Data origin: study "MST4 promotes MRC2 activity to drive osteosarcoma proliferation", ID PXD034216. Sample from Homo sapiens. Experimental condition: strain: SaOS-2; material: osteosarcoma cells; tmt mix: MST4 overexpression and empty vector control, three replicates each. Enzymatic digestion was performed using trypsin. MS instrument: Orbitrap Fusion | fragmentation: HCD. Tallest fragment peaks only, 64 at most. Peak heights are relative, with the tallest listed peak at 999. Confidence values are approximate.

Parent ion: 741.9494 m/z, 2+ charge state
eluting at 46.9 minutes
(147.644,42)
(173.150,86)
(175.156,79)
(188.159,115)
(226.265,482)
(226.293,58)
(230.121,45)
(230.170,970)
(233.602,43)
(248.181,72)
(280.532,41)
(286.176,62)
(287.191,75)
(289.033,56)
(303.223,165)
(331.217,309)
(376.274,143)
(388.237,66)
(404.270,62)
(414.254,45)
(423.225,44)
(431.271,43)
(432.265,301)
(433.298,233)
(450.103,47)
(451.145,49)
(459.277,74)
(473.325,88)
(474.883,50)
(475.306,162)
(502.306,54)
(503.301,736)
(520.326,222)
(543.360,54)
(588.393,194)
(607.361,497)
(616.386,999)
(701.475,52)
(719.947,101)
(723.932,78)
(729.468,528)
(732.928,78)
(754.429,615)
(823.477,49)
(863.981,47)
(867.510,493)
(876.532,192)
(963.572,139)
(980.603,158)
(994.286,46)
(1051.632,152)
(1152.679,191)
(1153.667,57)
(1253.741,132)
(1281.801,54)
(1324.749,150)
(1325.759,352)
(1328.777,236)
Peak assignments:
m/z 230.170: tag ion
m/z 286.176: internal TAL
m/z 303.223: a1
m/z 331.217: b1
m/z 376.274: y1
m/z 404.270: a2
m/z 414.254: b2-H2O
m/z 432.265: b2
m/z 433.298: y2
m/z 475.306: a3
m/z 503.301: b3
m/z 520.326: y3
m/z 588.393: a4
m/z 607.361: y4
m/z 616.386: b4
m/z 701.475: a5
m/z 729.468: b5
m/z 754.429: y5
m/z 867.510: y6
m/z 876.532: b6
m/z 963.572: b7
m/z 980.603: y7
m/z 1051.632: y8
m/z 1152.679: y9
Candidate: [TMT6plex]-TTALIFSSGK[TMT6plex]
Probability correct: 99%
Could also be: none close
Formula: C62[13C]8H117N13[15N]2O19 | Theoretical neutral mass: 1481.8859 Da | Error: -1.1 ppm | Backbone bonds with an ion: 9 of 9 | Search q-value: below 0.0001 | Precursor neutral mass: 1481.884 Da